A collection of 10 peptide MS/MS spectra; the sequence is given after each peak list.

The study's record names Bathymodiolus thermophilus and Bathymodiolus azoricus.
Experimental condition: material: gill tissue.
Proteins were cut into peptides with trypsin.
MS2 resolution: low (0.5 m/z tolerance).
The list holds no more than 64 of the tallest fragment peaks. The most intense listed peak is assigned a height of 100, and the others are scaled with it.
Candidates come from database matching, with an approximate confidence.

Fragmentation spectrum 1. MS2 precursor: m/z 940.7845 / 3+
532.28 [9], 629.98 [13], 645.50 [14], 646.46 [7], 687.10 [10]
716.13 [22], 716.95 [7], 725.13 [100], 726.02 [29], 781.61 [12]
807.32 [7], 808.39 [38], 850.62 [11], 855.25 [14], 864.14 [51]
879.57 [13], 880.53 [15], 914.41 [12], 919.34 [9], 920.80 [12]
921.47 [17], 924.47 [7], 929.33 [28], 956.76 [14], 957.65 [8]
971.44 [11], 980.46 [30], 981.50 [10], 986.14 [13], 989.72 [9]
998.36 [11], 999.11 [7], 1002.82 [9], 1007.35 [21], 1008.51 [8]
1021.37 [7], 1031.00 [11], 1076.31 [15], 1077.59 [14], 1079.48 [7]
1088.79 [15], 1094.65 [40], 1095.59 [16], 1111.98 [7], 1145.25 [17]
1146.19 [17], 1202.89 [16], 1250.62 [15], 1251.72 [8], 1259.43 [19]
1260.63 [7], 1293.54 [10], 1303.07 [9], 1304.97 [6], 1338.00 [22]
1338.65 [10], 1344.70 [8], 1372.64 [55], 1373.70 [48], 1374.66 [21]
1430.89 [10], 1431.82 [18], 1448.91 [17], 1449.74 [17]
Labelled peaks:
532.28 y5+
645.50 y6+
808.39 y7+
879.57 y8+
980.46 y9+
1094.65 y10+
1250.62 y12+
725.13 y14++
781.61 y15++
1259.43 b11+
1372.64 b12+
864.14 b16++
920.80 b17++
971.44 b18++
1145.25 b21++
1079.48 b20-H2O++
646.46 y6+ M+1
981.50 y9+ M+1
1095.59 y10+ M+1
1251.72 y12+ M+1
1373.70 b12+ M+1
Top hit: LMDMAHQEGMDLPTGVNTAYLNSIAK
Estimated probability: 90%
Theoretical neutral mass: 2819.3292 Da; Order not fixed by the main ion series: L1-D11, P13-T14, G15-V16, N22-K26

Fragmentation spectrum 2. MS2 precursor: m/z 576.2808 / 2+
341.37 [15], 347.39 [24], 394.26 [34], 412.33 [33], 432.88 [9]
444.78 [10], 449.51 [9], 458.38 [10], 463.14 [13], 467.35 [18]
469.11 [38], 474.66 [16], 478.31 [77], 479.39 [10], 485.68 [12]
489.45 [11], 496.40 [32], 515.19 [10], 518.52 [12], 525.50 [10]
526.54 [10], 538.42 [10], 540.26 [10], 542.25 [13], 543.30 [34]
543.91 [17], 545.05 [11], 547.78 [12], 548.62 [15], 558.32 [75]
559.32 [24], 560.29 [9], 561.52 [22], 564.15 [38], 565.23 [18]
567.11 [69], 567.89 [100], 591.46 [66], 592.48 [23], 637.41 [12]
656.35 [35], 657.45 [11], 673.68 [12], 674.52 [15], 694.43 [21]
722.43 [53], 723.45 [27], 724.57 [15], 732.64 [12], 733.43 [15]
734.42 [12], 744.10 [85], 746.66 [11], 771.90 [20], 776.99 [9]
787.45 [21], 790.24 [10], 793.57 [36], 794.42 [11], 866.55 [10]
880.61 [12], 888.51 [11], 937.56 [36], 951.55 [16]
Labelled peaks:
347.39 y3+
478.31 y4+
591.46 y5+
722.43 y6+
793.57 y7+
880.61 y8+
951.55 y9+
561.52 b6+
674.52 b7+
341.37 b4-H2O+
412.33 b5-H2O+
543.30 b6-H2O+
787.45 b8-H2O+
888.51 b9-H2O+
567.11 precursor-H2O++
479.39 y4+ M+1
592.48 y5+ M+1
723.45 y6+ M+1
794.42 y7+ M+1
Top hit: EAASAMIMTAR
Estimated probability: 99%
Theoretical neutral mass: 1150.5475 Da; Order not fixed by the main ion series: E1-A2, T9-R11

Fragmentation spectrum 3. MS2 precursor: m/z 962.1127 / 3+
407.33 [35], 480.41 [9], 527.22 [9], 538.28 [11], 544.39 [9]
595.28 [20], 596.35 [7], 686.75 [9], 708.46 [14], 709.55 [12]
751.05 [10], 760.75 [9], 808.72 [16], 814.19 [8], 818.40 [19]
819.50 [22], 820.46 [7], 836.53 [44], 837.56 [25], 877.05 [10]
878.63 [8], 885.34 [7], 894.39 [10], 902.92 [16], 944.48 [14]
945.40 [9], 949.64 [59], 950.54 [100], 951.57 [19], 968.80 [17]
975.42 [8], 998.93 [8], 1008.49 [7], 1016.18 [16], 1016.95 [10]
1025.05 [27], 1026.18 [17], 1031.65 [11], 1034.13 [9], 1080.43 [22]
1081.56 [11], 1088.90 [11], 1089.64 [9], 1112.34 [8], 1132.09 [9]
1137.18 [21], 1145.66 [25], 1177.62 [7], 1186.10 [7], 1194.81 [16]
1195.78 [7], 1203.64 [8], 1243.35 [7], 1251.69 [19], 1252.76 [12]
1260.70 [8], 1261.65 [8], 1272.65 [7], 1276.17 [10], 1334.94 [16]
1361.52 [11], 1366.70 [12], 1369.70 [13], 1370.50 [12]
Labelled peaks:
480.41 y4+
595.28 y5+
708.46 y6+
836.53 y7+
949.64 y8+
1251.69 y11+
1366.70 y12+
877.05 y15++
814.19 y21+++
544.39 b5+
1031.65 b9+
902.92 b16++
968.80 b17++
1025.05 b18++
1145.66 b20++
819.50 y7-NH3+
1177.62 y10-NH3+
751.05 b13-H2O++
1016.18 b18-H2O++
1194.81 y10+ or b21-NH3++
1369.70 b24++ or y24-H2O++
596.35 y5+ M+1
820.46 y7-NH3+ M+1
837.56 y7+ M+1
1252.76 y11+ M+1
Top hit: QSTQVTKEETQEEDGNMIQIDDFAK
Estimated probability: 99%
Theoretical neutral mass: 2883.3080 Da; Order not fixed by the main ion series: Q1-Q4, T6-E9, Q11-E13, G15-N16, D22-K25

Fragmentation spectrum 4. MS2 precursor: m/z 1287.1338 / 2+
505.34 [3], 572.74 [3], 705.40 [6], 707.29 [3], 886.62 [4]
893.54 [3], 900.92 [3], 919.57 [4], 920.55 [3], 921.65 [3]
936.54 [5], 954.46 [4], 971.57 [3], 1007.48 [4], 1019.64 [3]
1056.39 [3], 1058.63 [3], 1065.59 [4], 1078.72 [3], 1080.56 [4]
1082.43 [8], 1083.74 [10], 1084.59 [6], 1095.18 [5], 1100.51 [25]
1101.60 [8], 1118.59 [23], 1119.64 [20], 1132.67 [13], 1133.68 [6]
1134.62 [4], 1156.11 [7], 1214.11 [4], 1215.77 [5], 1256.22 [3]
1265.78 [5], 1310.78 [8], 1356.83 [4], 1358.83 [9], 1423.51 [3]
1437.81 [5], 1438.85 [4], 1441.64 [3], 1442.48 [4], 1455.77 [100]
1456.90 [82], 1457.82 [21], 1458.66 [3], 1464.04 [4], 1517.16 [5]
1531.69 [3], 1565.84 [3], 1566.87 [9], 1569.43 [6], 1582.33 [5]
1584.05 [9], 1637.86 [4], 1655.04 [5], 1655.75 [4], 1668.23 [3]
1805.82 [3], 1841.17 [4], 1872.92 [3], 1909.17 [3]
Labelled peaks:
936.54 y9+
1132.67 y11+
1358.83 y13+
1455.77 y14+
1584.05 y15+
1655.04 y16+
1118.59 b10+
1215.77 b11+
1441.64 b13+
1437.81 y14-H2O+
1565.84 y15-H2O+
1566.87 y15-NH3+
1100.51 b10-H2O+
1119.64 b10+ M+1
1133.68 y11+ M+1
1456.90 y14+ M+1
Top hit: ITTVNM[Oxidation]QDAQPPEPVQAAFSDAVK
Estimated probability: 90%
Theoretical neutral mass: 2572.2479 Da; Order not fixed by the main ion series: I1-D8, P12-E13, P14-V15, Q16-K24

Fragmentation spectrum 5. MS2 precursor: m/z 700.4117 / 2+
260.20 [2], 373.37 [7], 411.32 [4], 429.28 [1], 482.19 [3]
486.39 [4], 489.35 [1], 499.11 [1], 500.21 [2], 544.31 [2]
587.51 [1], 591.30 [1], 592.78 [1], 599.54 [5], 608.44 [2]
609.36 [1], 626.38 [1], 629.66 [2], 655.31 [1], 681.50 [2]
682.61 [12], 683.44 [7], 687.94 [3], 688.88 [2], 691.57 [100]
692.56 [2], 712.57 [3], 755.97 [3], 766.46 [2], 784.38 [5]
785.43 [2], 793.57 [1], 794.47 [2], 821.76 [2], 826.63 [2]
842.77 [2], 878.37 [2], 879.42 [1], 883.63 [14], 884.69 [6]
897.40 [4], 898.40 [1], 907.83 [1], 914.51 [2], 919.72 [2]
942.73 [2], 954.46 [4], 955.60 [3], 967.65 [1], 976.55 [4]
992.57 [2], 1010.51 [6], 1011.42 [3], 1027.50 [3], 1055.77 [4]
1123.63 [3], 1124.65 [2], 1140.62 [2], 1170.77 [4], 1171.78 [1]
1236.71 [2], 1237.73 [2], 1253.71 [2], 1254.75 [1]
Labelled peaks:
260.20 y2+
373.37 y3+
486.39 y4+
599.54 y5+
712.57 y6+
883.63 y8+
1055.77 y10+
1170.77 y11+
1027.50 b10+
784.38 b8-NH3+
897.40 b9-NH3+
1010.51 b10-NH3+
1123.63 b11-NH3+
1236.71 b12-NH3+
691.57 precursor-H2O++
785.43 b8-NH3+ M+1
884.69 y8+ M+1
898.40 b9-NH3+ M+1
1011.42 b10-NH3+ M+1
1124.65 b11-NH3+ M+1
1171.78 y11+ M+1
1237.73 b12-NH3+ M+1
Top hit: QTDTAGNILIIIK
Estimated probability: 99%
Theoretical neutral mass: 1398.8082 Da; Order not fixed by the main ion series: Q1-T2, T4-A5, G6-N7, I12-K13

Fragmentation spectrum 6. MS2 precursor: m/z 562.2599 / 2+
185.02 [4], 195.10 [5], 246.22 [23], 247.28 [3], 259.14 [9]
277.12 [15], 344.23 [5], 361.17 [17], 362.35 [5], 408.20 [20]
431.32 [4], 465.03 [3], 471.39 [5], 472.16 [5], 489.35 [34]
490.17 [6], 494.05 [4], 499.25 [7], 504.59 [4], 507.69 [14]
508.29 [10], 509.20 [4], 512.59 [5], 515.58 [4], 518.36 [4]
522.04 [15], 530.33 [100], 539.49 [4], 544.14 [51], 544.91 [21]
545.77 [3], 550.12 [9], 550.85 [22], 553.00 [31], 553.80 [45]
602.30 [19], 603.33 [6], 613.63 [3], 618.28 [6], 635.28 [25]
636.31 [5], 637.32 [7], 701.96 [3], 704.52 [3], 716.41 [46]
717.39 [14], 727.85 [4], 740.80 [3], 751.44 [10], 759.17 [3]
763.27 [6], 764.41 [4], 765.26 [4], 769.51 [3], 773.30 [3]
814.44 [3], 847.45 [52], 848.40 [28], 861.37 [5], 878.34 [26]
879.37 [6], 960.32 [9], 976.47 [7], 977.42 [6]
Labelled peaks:
246.22 y2+
361.17 y3+
489.35 y4+
602.30 y5+
716.41 y6+
847.45 y7+
976.47 y8+
277.12 b2+
408.20 b3+
522.04 b4+
635.28 b5+
763.27 b6+
878.34 b7+
977.42 b8+
344.23 y3-NH3+
472.16 y4-NH3+
259.14 b2-H2O+
618.28 b5-NH3+
861.37 b7-NH3+
960.32 b8-NH3+
553.00 precursor-H2O++
362.35 y3+ M+1
490.17 y4+ M+1
603.33 y5+ M+1
636.31 b5+ M+1
717.39 y6+ M+1
764.41 b6+ M+1
848.40 y7+ M+1
879.37 b7+ M+1
Top hit: M[Oxidation]EMNIQDVK
Estimated probability: 99%
Theoretical neutral mass: 1122.5049 Da; Order not fixed by the main ion series: none

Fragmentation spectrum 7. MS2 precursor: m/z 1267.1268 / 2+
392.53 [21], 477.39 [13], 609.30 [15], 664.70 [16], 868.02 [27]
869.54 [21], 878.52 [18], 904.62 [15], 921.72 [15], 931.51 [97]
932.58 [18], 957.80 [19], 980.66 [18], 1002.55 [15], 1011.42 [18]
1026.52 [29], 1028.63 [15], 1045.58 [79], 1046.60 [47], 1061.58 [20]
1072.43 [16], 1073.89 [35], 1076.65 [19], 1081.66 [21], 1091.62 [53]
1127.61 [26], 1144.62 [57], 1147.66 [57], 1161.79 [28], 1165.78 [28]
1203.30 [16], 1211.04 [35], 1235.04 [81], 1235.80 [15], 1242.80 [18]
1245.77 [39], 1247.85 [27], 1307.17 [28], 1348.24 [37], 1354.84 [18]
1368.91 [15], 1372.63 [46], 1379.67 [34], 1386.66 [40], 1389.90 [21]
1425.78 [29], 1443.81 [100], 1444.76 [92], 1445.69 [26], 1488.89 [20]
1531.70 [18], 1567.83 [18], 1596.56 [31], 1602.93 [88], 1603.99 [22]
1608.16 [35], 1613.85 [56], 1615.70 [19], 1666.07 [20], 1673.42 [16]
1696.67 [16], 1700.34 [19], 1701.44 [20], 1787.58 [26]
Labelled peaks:
931.51 y8+
1045.58 y9+
1144.62 y10+
1386.66 y12+
1443.81 y13+
1613.85 y15+
1211.04 y22++
1147.66 b11+
1389.90 b13+
1488.89 b14+
1602.93 b15+
1127.61 y10-NH3+
1425.78 y13-H2O+
1242.80 b12-H2O+
932.58 y8+ M+1
1046.60 y9+ M+1
1444.76 y13+ M+1
1603.99 b15+ M+1
Top hit: IGIVNFM[Oxidation]EGIGLEVNPNM[Oxidation]VDSPR
Estimated probability: 90%
Theoretical neutral mass: 2532.2352 Da; Order not fixed by the main ion series: G2-E8, G9-I10, L12-E13, P16-R23

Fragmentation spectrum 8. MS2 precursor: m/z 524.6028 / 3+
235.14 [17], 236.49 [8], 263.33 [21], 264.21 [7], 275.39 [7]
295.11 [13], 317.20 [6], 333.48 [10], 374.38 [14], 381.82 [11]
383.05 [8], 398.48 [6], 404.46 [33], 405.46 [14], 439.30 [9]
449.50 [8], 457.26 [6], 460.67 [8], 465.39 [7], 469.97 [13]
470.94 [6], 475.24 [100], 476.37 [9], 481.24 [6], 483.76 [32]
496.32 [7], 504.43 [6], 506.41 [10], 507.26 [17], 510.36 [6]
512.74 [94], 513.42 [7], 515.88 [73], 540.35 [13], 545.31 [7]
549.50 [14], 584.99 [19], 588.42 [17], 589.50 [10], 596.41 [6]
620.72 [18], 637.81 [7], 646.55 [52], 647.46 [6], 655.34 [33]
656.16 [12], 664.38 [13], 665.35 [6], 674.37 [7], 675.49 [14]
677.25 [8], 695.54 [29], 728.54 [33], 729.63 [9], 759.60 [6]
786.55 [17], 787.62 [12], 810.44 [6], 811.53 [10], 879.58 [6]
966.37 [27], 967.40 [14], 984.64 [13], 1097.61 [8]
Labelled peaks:
333.48 y3+
404.46 y4+
588.42 y6+
295.11 y6++
675.49 y7+
381.82 y8++
439.30 y9++
263.33 b2+
695.54 b6+
810.44 b7+
449.50 b8++
984.64 b9+
1097.61 b10+
549.50 b10++
584.99 b11++
620.72 b12++
646.55 y13-H2O++
879.58 b8-H2O+
483.76 b9-H2O++
Top hit: VYFDGLDSSIAASVK
Estimated probability: 99%
Theoretical neutral mass: 1570.7879 Da; Order not fixed by the main ion series: V1-Y2, F3-L6, S13-K15

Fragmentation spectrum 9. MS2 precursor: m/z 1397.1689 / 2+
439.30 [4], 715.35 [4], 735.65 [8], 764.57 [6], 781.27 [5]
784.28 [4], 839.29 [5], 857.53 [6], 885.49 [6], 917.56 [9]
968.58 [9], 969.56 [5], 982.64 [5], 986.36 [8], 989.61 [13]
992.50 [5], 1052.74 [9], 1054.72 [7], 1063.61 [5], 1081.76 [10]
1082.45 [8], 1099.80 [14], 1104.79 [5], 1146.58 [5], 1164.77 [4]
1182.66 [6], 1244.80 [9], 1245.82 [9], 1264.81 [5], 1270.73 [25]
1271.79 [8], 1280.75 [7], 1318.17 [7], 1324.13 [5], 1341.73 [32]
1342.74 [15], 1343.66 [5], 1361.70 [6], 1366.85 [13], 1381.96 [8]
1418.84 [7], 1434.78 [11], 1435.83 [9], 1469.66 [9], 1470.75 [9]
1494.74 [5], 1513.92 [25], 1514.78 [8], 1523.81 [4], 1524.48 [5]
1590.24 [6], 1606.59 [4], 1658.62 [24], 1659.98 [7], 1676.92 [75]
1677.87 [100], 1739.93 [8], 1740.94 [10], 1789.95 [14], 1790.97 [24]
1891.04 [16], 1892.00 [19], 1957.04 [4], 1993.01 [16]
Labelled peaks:
1054.72 y9+
1270.73 y11+
1341.73 y12+
1513.92 y14+
1676.92 y15+
839.29 y15++
1789.95 y16+
1891.04 y17+
715.35 b7+
1280.75 b12+
1523.81 b15+
1739.93 b17+
1659.98 y15-NH3+
885.49 b9-H2O+
1434.78 b14-H2O+
1271.79 y11+ M+1
1342.74 y12+ M+1
1435.83 b14-H2O+ M+1
1514.78 y14+ M+1
1740.94 b17+ M+1
1892.00 y17+ M+1
Top hit: VEANTEASTTIYTAATDDNTVTYTLK
Estimated probability: 90%
Theoretical neutral mass: 2792.3240 Da; Order not fixed by the main ion series: V1-A7, S8-T9, T13-A14, T16-D17, D18-K26

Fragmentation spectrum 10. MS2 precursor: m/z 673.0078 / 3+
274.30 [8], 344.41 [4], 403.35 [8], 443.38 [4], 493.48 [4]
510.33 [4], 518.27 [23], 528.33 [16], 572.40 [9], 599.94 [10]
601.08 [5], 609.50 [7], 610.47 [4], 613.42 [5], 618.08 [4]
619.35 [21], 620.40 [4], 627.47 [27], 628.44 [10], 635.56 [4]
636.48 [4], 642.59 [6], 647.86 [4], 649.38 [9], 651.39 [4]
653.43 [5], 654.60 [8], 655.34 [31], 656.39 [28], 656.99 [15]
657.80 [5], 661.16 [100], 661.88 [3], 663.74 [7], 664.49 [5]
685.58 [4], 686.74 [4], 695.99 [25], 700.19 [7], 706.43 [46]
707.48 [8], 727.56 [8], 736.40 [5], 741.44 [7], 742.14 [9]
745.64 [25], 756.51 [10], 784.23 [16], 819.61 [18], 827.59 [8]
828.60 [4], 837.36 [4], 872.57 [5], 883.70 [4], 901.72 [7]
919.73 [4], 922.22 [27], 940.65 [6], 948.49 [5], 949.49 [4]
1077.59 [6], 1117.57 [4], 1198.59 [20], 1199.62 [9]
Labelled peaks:
274.30 y2+
403.35 y3+
518.27 y4+
619.35 y5+
706.43 y6+
819.61 y7+
948.49 y8+
1077.59 y9+
695.99 y12++
745.64 y13++
901.72 y16++
528.33 b6+
627.47 b7+
756.51 b8+
827.59 b9+
940.65 b10+
1198.59 b12+
599.94 b12++
872.57 b17++
922.22 b18++
510.33 b6-H2O+
609.50 b7-H2O+
741.44 b15-H2O++
620.40 y5+ M+1
628.44 b7+ M+1
707.48 y6+ M+1
949.49 y8+ M+1
1199.62 b12+ M+1
Top hit: GSAQALVEALEELSTDEVR
Estimated probability: 99%
Theoretical neutral mass: 2016.0011 Da; Order not fixed by the main ion series: G1-A3, Q4-L6